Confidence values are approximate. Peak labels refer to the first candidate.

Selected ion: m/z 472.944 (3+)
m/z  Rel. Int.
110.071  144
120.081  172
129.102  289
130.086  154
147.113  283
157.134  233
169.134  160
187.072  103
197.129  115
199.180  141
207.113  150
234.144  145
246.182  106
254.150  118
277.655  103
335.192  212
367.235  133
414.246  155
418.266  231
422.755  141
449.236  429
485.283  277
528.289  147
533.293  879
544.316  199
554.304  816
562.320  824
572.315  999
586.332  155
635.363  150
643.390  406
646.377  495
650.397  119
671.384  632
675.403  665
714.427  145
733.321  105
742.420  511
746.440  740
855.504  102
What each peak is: {"120.081": "b2-NH3 2+", "129.102": "y1-H2O", "130.086": "y1-NH3", "147.113": "y1", "234.144": "y2", "277.655": "b6-H2O 2+", "335.192": "y3", "414.246": "b4", "449.236": "y4", "485.283": "b5", "554.304": "b6-H2O", "562.320": "y5", "572.315": "b6", "643.390": "a7", "671.384": "b7", "675.403": "y6", "714.427": "a8", "742.420": "b8", "746.440": "y7", "855.504": "b9"}
Top candidate: RVSAASVALLNTSK
Estimated probability: 99%
Modifications: none
Elemental formula: C60H109N19O20
Bonds covered: 10 of 13
Protein match: Enhancer of polycomb homolog 2 (EPC2, Q52LR7)
Location: 556-569
Species: Homo sapiens
Measured neutral mass: 1415.810 Da

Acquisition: Material from Homo sapiens was analysed. Experimental condition: strain: U2OS; treatment: hydroxyurea; time: 24 h; extract: His10-SUMO-2 conjugate purification (denaturing). The peptides come from proteins digested with trypsin. Fragmentation was done with HCD.